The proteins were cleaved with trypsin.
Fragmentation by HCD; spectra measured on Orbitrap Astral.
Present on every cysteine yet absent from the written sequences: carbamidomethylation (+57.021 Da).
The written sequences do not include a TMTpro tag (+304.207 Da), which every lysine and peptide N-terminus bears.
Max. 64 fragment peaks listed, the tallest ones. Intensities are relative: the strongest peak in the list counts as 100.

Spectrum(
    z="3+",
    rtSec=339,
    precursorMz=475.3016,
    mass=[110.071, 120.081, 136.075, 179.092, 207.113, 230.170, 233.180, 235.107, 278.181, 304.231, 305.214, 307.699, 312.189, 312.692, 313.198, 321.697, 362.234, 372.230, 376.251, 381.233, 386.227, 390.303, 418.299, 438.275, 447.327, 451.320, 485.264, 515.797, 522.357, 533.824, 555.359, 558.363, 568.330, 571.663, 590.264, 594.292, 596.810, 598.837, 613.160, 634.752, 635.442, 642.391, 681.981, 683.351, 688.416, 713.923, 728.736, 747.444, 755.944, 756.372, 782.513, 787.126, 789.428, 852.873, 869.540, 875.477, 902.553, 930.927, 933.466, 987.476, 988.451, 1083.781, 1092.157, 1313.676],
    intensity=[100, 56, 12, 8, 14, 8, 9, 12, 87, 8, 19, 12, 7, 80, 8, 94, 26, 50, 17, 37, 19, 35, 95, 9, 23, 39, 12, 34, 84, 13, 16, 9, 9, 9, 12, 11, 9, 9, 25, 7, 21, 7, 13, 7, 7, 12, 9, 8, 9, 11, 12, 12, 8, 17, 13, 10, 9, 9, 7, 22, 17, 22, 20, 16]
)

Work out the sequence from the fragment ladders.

Precursor m/z 475.3016 at 3+ works out to 1422.883 Da neutral mass.

In the y series, reading runs from the C-terminus and begins at water plus a proton (19.018):
y1 451.320: +432.302 = K(+304.21)
y2 522.357: +71.037 = A
y3 635.442: +113.085 = L/I
y4 782.513: +147.071 = F
y5 869.540: +87.027 = S
Interval from the last y ion to the full peptide (MH+): 554.35 = a gap that fits H + L/I, after taking off the terminal +304.21 (order open)

The b ladder begins at 1.007 (a proton) and is read from the N-terminus:
b1 418.299: +417.292 = L/I with the terminal +304.21
b2 555.359: +137.060 = H
b3 642.391: +87.032 = S
b5 902.553: +260.162 = a gap that fits F + L/I (order open)
Remainder from the last b ion to MH+ minus water: 503.33 = a gap that fits A + K(+304.21) (order open)

LHSFLAK matches; calculated mass 1422.884 Da. Caveat: nothing in these steps tells L from I.

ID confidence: 99%
Fragment assignments:
m/z 451.320: y1
m/z 522.357: y2
m/z 635.442: y3
m/z 782.513: y4
m/z 869.540: y5
m/z 418.299: b1
m/z 555.359: b2
m/z 278.181: b2²⁺
m/z 642.391: b3
m/z 321.697: b3²⁺
m/z 902.553: b5
m/z 312.692: b3-H2O²⁺
m/z 386.227: b4-H2O²⁺
m/z 390.303: a1
m/z 207.113: int. SF-CO
m/z 235.107: int. SF
m/z 110.071: imm H
m/z 120.081: imm F
m/z 305.214: tag ion